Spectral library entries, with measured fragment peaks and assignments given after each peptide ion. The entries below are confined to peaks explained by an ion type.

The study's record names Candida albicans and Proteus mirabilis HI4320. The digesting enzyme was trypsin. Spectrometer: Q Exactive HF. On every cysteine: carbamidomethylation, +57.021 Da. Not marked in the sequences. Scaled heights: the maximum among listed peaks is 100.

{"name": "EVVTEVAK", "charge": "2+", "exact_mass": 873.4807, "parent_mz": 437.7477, "mz_array": [129.103,130.087,147.113,200.140,201.123,211.107,218.150,229.118,312.155,317.219,330.166,411.221,428.254,429.235,446.262,547.309,646.379], "intensity_array": [98,47,58,13,100,12,56,13,25,40,42,6,11,7,21,70,30], "label": ["y1-H2O","y1-NH3","y1","y2-H2O","a2","b2-H2O","y2","b2","internal-VTE-H2O","y3","internal-VTE","b4-H2O","y4-H2O","b4","y4","y5","y6"]}
ID confidence: 0.99

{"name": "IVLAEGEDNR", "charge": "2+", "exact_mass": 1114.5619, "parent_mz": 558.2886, "mz_array": [157.134,158.092,173.092,175.119,185.128,185.165,187.071,201.087,213.160,272.135,289.162,314.173,326.244,387.160,404.189,573.223,590.253,701.284,702.275,719.294,773.303,790.331,903.418,1002.479], "intensity_array": [15,7,6,24,12,100,3,9,61,13,72,4,6,4,7,4,33,5,3,27,3,44,45,7], "label": ["internal-LA-CO","y1-NH3","internal-AE-CO","y1","internal-LA","a2","internal-EG","internal-AE","b2","y2-NH3","y2","internal-LAE","b3","y3-NH3","y3","y5-NH3","y5","y6-H2O","y6-NH3","y6","y7-NH3","y7","y8","y9"]}
ID confidence: 0.99

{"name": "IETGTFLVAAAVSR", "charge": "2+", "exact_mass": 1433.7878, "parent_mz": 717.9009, "mz_array": [120.081,158.094,159.076,175.119,214.119,215.139,221.128,233.164,242.113,242.150,243.134,245.124,249.123,260.123,261.160,262.150,306.145,313.188,344.196,361.221,362.208,407.194,415.229,419.229,432.256,503.295,574.331,631.306,673.399,786.482,933.552,1034.605,1091.623,1174.654,1192.669,1321.712], "intensity_array": [26,5,10,22,11,69,7,8,18,5,57,10,6,12,8,10,5,14,11,6,5,5,4,4,19,33,94,7,100,76,57,14,34,6,52,9], "label": ["immonium F","y1-NH3","internal-TG","y1","internal-AAA","a2","internal-TF-CO","internal-FL-CO","internal-TGT-H2O","internal-VAA","b2","y2-NH3","internal-TF","internal-TGT","internal-FL","y2","internal-GTF","internal-VAAA","y3-NH3","y3","internal-TFL","internal-TGTF","y4-NH3","internal-GTFL","y4","y5","y6","b6-H2O","y7","y8","y9","y10","y11","y12-H2O","y12","y13"]}
ID confidence: 0.99

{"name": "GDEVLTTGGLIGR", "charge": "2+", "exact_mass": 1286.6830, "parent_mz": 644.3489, "mz_array": [145.061,158.092,171.113,173.056,175.119,185.164,201.123,213.159,215.114,215.139,216.098,228.134,229.118,232.141,245.076,274.101,284.088,302.098,328.198,329.180,344.146,345.225,373.172,383.157,401.166,458.310,515.327,572.351,673.398,756.434,757.425,774.446,869.528,887.530,986.599], "intensity_array": [17,6,3,75,18,6,11,3,7,5,4,7,15,18,10,9,9,86,8,6,6,8,13,3,16,3,14,48,50,3,3,100,7,81,11], "label": ["a2","y1-NH3","internal-GL","b2","y1","internal-VL-CO","internal-EV-CO","internal-VL","y2-NH3","internal-LT","internal-TGG","internal-GGL","internal-EV","y2","internal-DE","a3","b3-H2O","b3","y3-NH3","internal-TGGL","internal-DEV","y3","a4","b4-H2O","b4","y4","y5","y6","y7","y8-H2O","y8-NH3","y8","y9-H2O","y9","y10"]}
ID confidence: 0.99

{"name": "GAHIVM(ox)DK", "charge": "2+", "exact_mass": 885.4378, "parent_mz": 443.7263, "mz_array": [129.066,129.103,130.087,147.113,185.166,209.104,213.160,223.155,238.130,244.130,247.109,248.114,251.151,262.140,263.070,266.125,345.178,350.218,351.215,379.208,379.698,409.176,450.281,478.281,508.244,557.331,621.325], "intensity_array": [6,55,39,41,8,8,9,49,6,8,4,50,33,33,4,100,36,10,11,23,8,28,5,7,30,33,16], "label": ["b2","y1-H2O","y1-NH3","y1","internal-IV-CO","internal-AH","internal-IV","internal-HI-CO","a3","y2-H2O","internal-VM(ox)","b3-H2O","internal-HI","y2","internal-M(ox)D","b3","y3-CH4SO","internal-HIV","a4","b4","y6(2+)","y3","a5","b5","y4","y5-CH4SO","y5"]}
ID confidence: 0.99